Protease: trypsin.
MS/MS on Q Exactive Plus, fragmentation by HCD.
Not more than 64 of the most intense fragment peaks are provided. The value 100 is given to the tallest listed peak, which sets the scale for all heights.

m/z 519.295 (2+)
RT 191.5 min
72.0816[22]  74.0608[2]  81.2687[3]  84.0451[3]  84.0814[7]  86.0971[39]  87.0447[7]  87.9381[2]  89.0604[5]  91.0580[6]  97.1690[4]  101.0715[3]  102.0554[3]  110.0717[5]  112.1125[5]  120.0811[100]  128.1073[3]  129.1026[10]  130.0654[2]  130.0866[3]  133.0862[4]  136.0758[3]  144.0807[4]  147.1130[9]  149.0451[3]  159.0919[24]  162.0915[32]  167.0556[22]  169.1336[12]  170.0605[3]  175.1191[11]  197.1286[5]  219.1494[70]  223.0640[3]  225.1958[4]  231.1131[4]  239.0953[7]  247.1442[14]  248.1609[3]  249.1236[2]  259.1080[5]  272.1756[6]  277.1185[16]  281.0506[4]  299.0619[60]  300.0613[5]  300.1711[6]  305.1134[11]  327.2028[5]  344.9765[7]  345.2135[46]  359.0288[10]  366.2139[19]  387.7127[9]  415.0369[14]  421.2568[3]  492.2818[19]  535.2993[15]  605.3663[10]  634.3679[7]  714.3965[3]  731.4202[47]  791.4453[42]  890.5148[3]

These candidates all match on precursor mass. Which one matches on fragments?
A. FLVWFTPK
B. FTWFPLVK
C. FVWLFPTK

It's C: FVWLFPTK. Matches (b and y ions) = 4 for A, 3 for B and 8 for C.

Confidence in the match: 99%
Explained peaks:
y1: 147.1130
y2: 248.1609
y3: 345.2135
y4: 492.2818
y5: 605.3663
y6: 791.4453
y7: 890.5148
b2: 247.1442
y1-H2O: 129.1026
y1-NH3: 130.0866
y3-H2O: 327.2028
y6-NH3 2+: 387.7127
a2: 219.1494
WL-CO internal: 272.1756
WL internal: 300.1711
V immonium: 72.0816
T immonium: 74.0608
K-NH3 immonium: 84.0814
L/I immonium: 86.0971
F immonium: 120.0811
W immonium: 159.0919